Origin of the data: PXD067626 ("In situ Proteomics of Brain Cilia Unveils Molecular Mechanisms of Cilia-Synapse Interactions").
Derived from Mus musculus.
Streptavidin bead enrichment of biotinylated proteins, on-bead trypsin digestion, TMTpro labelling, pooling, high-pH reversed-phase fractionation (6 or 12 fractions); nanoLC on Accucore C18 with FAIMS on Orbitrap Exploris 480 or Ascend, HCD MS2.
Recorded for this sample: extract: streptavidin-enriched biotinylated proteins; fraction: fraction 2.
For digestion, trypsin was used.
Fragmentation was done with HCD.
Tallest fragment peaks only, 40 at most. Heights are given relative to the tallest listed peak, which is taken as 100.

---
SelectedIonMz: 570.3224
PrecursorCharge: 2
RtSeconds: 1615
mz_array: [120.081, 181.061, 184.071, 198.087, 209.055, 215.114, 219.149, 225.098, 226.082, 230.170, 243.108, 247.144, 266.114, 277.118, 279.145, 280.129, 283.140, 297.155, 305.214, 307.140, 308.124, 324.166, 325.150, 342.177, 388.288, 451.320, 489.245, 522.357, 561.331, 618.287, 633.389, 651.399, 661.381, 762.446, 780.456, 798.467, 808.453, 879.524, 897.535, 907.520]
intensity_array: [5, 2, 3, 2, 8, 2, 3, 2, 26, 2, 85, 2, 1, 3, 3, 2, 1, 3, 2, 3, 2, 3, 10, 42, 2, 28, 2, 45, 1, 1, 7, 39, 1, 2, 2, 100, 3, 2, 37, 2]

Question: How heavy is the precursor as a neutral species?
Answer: The value is 1138.630 Da, the product of (m/z − 1.00728) and 2.

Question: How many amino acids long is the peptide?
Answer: The peptide has 7 residues.

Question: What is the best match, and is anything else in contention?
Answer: NQVFEAK[TMTpro]
Confidence: 99%

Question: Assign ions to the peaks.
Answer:
798.467 → y4
243.108 → b2
522.357 → y2
342.177 → b3
651.399 → y3
897.535 → y5
451.320 → y1
226.082 → b2-NH3
325.150 → b3-NH3
633.389 → y3-H2O
120.081 → F immonium
277.118 → FE internal
324.166 → b3-H2O
219.149 → VF-CO internal
489.245 → b4
247.144 → VF internal
780.456 → y4-H2O
305.214 → intact tag
225.098 → b2-H2O
215.114 → a2
879.524 → y5-H2O
618.287 → b5

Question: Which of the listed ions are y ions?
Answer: y1, y2, y3, y4 and y5.

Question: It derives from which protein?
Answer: Glutathione S-transferase Mu 7 (Gstm7, Q80W21), residues 167 to 173.